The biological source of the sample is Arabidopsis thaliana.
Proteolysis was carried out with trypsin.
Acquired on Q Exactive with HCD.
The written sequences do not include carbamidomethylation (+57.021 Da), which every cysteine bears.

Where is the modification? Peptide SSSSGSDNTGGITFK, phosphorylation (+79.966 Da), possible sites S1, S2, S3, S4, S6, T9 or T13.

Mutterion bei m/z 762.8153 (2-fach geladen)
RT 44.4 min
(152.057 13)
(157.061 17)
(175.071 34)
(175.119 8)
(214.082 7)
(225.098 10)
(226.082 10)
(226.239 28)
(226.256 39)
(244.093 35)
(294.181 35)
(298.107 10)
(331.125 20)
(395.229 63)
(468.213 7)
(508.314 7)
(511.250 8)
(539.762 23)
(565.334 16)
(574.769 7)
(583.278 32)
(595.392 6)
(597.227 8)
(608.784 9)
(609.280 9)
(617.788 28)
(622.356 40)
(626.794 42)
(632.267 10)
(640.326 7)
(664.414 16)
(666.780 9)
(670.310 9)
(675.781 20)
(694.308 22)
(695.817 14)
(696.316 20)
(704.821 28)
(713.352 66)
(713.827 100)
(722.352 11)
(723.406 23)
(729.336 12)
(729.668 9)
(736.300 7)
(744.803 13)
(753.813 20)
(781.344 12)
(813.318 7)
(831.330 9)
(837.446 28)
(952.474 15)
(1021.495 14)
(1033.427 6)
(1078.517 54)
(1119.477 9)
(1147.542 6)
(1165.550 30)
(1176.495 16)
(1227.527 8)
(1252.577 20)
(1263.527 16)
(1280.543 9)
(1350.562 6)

It is on S6, making the peptide SSSSGS[Phospho]DNTGGITFK. The observation of y(10) at 1119.477 and y(11) at 1176.495 is consistent with S6 and inconsistent with S4. What is seen for y(12)^2 at 632.267, y(11) at 1176.495 and y(12) at 1263.527 fits S6 and does not fit S3. The signal assigned to y(7) at 723.406, y(8) at 837.446 and y(9) at 952.474 is compatible with S6 and not with T9.

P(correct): 0.99
Labelled peaks: {"713.83": "p-98^2", "395.23": "y(3)", "1078.52": "y(11)-98", "626.79": "y(13)-98^2", "622.36": "y(6)", "294.18": "y(2)", "244.09": "b(3)-18", "175.07": "b(2)", "583.28": "y(12)-98^2", "1165.55": "y(12)-98", "837.45": "y(8)", "539.76": "y(11)-98^2", "723.41": "y(7)", "675.78": "y(13)^2", "1252.58": "y(13)-98", "753.81": "p-18^2", "331.13": "b(4)-18", "157.06": "b(2)-18", "1263.53": "y(12)", "1176.50": "y(11)", "565.33": "y(5)", "952.47": "y(9)", "1021.50": "y(10)-98", "632.27": "y(12)^2", "1280.54": "b(14)-98", "1119.48": "y(10)", "666.78": "y(13)-18^2", "670.31": "y(14)-98^2", "511.25": "y(10)-98^2", "508.31": "y(4)", "1350.56": "y(13)"}